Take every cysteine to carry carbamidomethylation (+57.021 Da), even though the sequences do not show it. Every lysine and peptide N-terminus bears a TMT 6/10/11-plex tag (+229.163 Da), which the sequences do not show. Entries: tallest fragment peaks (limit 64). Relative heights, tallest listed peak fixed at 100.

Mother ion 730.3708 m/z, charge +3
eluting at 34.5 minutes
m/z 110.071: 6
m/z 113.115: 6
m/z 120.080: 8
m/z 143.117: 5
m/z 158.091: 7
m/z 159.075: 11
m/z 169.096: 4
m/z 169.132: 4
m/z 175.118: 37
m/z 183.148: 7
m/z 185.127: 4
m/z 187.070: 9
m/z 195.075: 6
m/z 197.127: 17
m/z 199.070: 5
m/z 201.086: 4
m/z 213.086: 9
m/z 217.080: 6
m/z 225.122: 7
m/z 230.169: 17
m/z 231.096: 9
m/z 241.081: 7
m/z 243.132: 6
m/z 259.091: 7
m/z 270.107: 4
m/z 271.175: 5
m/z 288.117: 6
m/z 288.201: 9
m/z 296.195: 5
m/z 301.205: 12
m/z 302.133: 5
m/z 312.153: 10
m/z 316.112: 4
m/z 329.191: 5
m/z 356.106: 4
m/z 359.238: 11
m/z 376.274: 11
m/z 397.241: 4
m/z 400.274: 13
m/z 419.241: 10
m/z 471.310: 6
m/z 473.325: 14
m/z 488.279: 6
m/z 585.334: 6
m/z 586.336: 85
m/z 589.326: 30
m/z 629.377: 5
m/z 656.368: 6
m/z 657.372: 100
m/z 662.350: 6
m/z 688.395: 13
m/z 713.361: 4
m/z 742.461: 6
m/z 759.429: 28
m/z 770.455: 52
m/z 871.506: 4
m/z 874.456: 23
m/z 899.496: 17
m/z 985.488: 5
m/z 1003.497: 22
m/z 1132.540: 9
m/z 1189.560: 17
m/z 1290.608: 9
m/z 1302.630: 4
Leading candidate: AVADALETGEEDAVTEALR
How sure: almost certain
Also possible: none found
Theoretical neutral mass: 2188.1062 Da; Precursor error: -7.1 ppm; Explained intensity: 80%; Precursor neutral mass: 2188.091 Da; Order not fixed by the main ion series: none
Fragment ions: 158.091 [y1-NH3]; 159.075 [TG internal]; 175.118 [y1]; 185.127 [AL internal]; 187.070 [AD internal]; 201.086 [EA internal]; 213.086 [ET-H2O internal]; 225.122 [LE-H2O internal]; 230.169 [whole tag]; 231.096 [ET internal]; 241.081 [EE-H2O internal]; 243.132 [LE internal]; 259.091 [EE internal]; 270.107 [ETG-H2O internal]; 271.175 [y2-NH3]; 288.117 [ETG internal]; 288.201 [y2]; 301.205 [b1]; 302.133 [TEA internal]; 316.112 [GEE internal]; 359.238 [y3]; 400.274 [b2]; 471.310 [b3]; 488.279 [y4]; 586.336 [b4]; 589.326 [y5]; 629.377 [a5]; 657.372 [b5]; 688.395 [y6]; 742.461 [a6]; 759.429 [y7]; 770.455 [b6]; 871.506 [a7]; 874.456 [y8]; 899.496 [b7]; 985.488 [y9-H2O]; 1003.497 [y9]; 1132.540 [y10]; 1189.560 [y11]; 1290.608 [y12]

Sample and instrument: Digestion protease: trypsin. Acquired with HCD fragmentation.